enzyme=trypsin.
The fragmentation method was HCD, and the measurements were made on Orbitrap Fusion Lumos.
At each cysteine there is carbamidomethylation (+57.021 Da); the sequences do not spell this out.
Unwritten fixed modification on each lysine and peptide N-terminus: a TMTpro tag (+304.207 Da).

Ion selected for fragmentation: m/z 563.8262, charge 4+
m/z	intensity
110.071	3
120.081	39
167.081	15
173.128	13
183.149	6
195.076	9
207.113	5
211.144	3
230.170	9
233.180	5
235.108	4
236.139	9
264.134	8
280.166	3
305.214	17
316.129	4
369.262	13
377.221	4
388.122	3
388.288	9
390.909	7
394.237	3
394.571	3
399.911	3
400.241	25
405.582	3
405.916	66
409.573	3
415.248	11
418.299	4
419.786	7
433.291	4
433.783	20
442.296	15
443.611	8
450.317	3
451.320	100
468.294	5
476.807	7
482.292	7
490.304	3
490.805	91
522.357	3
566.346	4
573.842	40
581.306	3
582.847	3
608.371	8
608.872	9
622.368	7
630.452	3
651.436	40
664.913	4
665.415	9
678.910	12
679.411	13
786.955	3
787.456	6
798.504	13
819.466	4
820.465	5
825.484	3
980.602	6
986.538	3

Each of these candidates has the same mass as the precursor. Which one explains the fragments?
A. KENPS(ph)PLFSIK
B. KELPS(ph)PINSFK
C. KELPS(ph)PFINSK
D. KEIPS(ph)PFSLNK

(A)

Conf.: near certain, 99%
Matched peaks: 451.320 y1; 490.805 b3++; 573.842 b5-H3PO4++; 651.436 y3; 120.081 immonium F; 433.783 b2++; 305.214 intact tag; 679.411 b7-H3PO4++ isotope; 798.504 y4; 369.262 b1++; 678.910 b7-H3PO4++; 622.368 b6-H3PO4++; 482.292 b3-NH3++; 183.149 PL-CO internal; 980.602 b3; 207.113 FS-CO internal; 235.108 FS internal; 211.144 PL internal